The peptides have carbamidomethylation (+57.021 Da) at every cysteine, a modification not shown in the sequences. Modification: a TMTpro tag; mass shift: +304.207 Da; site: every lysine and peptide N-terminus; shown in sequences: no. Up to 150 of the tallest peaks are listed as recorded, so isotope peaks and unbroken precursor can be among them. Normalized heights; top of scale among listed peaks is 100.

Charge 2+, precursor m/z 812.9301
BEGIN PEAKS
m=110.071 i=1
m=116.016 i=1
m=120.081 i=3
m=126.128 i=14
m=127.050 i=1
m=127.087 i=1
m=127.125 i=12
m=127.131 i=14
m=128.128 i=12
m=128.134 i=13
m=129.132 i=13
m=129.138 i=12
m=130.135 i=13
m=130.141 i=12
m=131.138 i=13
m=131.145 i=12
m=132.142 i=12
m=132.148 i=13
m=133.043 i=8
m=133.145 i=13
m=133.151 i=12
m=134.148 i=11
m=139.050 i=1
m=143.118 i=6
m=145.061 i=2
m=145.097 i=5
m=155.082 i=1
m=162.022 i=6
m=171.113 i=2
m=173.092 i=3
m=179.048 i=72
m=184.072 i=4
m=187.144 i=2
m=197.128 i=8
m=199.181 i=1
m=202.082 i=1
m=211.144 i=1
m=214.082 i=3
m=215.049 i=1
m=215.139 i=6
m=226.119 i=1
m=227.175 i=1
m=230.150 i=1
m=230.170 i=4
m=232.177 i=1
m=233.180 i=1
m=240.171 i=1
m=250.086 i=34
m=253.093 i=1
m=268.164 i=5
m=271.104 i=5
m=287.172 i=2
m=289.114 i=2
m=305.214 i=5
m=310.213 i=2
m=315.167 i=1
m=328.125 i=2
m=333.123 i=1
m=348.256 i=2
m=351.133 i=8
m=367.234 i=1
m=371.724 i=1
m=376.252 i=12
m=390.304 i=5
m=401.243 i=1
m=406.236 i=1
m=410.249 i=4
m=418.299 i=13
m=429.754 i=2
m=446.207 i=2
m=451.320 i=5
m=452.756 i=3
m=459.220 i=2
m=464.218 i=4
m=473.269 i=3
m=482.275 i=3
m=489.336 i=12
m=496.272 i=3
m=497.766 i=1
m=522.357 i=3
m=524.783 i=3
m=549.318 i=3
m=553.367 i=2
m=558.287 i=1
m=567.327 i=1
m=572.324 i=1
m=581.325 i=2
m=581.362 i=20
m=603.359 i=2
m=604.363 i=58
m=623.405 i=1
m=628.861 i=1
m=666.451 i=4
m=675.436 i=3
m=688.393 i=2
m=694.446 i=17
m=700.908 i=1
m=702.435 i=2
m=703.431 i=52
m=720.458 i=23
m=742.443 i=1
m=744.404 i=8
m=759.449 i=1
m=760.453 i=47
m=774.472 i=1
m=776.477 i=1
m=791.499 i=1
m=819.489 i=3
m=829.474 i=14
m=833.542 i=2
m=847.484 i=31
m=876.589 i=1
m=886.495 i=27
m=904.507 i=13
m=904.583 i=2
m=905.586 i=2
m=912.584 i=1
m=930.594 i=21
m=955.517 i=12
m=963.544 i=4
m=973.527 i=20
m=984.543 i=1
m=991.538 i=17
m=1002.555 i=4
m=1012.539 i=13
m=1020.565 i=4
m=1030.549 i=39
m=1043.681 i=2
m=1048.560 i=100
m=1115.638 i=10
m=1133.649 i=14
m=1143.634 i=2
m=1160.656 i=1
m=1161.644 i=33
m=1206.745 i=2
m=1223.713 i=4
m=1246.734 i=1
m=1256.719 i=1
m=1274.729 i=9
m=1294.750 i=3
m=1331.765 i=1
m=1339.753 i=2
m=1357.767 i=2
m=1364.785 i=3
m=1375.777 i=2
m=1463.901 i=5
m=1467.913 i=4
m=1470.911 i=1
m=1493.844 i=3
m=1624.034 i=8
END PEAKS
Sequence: ALDVGSGSGILTAC, 0.99
Elemental formula: C62[13C]7H118N16[15N]2O24S
Calculated monoisotopic mass: 1623.8463 Da
Error: -0.4 ppm
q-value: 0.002
Protein's organism: Rattus norvegicus
Observed mass: 1623.846 Da
Stretches of unproven order: none
Peak assignments:
1048.560	b9
179.048	y1
604.363	b3
703.431	b4
760.453	b5
1030.549	b9-H2O
250.086	y2
1161.644	b10
847.484	b6
886.495	b7-H2O
973.527	b8-H2O
991.538	b8
127.131	reporter ion
829.474	b6-H2O
1133.649	a10
126.128	reporter ion
128.134	reporter ion
130.135	reporter ion
131.138	reporter ion
132.148	reporter ion
133.145	reporter ion
129.132	reporter ion
904.507	b7
131.145	reporter ion
127.125	reporter ion
128.128	reporter ion
376.252	b1
130.141	reporter ion
132.142	reporter ion
489.336	b2
129.138	reporter ion
133.151	reporter ion
134.148	reporter ion
1274.729	b11
133.043	imm. C(cam)
351.133	y3
197.128	internal LT-H2O
215.139	internal LT
143.118	internal GI-CO
305.214	intact tag
145.097	internal TA-CO
963.544	a8
184.072	internal GSG-H2O
1020.565	a9
464.218	y4
173.092	internal TA
675.436	a4
819.489	a6
446.207	y4-H2O
1143.634	b10-H2O
145.061	internal GS
348.256	a1
289.114	internal GSGS
187.144	internal LT-CO
1357.767	b12-H2O
1375.777	b12
171.113	internal GI
202.082	internal GSG
127.050	internal GS-H2O
227.175	internal IL
155.082	internal TA-H2O
315.167	internal GSGI
333.123	y3-H2O
742.443	b5-H2O
1246.734	a11
1256.719	b11-H2O
199.181	internal IL-CO

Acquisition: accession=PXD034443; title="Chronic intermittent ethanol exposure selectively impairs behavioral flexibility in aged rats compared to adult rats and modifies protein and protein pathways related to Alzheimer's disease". This one is from Rattus norvegicus. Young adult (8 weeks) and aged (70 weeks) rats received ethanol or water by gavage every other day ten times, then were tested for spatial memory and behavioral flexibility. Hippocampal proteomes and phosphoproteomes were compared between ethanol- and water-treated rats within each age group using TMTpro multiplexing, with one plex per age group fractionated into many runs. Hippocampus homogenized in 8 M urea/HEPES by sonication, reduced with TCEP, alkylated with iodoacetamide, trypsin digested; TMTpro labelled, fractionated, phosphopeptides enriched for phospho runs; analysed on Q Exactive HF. Conditions of this sample: material: hippocampus; time: young adult (8 weeks old at start); tmt mix: ethanol gavage and water gavage rats; fraction: 1. Proteins were digested with trypsin. Tandem mass spectra were obtained on Q Exactive HF.